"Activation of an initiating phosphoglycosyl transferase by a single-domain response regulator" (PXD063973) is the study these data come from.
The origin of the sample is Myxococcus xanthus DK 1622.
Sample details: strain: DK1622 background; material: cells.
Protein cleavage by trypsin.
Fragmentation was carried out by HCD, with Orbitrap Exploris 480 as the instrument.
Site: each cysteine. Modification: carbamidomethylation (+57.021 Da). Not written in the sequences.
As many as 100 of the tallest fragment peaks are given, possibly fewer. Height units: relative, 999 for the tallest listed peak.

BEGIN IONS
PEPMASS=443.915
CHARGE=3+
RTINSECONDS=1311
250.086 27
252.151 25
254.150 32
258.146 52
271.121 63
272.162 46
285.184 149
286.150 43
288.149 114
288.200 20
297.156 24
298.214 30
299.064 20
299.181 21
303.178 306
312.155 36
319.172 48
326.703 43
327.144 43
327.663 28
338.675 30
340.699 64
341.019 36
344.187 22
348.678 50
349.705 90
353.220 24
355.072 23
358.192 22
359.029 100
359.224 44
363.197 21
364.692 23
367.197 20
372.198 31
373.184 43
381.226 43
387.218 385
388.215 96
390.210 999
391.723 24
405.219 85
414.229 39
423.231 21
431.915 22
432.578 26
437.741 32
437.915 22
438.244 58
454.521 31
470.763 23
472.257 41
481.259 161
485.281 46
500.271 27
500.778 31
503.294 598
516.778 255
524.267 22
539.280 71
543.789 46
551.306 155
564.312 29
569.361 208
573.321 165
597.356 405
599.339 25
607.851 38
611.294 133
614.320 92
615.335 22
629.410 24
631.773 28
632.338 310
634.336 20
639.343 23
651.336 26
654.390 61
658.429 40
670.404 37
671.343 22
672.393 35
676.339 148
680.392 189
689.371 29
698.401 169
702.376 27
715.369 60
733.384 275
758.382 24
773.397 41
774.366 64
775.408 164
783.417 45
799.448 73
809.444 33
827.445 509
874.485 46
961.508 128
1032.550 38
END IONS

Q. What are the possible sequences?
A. MRVPITELSGAR (confidence 0.99)

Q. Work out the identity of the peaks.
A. 390.210 (y4) | 503.294 (y5) | 827.445 (b7) | 597.356 (b5) | 387.218 (b3) | 632.338 (y6) | 303.178 (y3) | 733.384 (y7) | 569.361 (a5) | 680.392 (b6-H2O) | 698.401 (b6) | 288.149 (b2) | 614.320 (y6-H2O) | 349.705 (b6 2+) | 405.219 (b7-H2O 2+) | 799.448 (a7) | 340.699 (b6-H2O 2+) | 271.121 (b2-NH3) | 715.369 (y7-H2O) | 438.244 (precursor-NH3 3+) | 258.146 (int(LSG)) | 485.281 (y5-H2O) | 359.224 (a3) | 373.184 (y4-NH3) | 286.150 (y3-NH3) | 414.229 (b7 2+) | 670.404 (a6) | 372.198 (y4-H2O) | 252.151 (y5 2+) | 470.763 (b8 2+) | 358.192 (y7-H2O 2+) | 437.915 (precursor-H2O 3+) | 299.181 (b5 2+) | 367.197 (y7 2+)

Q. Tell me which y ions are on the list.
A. y3, y4, y5, y6 and y7.

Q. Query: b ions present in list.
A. b2, b3, b5, b6, b7 and b8.

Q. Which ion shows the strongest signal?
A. The peak at m/z 390.210 is assigned to y4, which represents the last 4 residues (SGAR), charge 1+.

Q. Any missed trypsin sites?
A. 1 missed: after R2.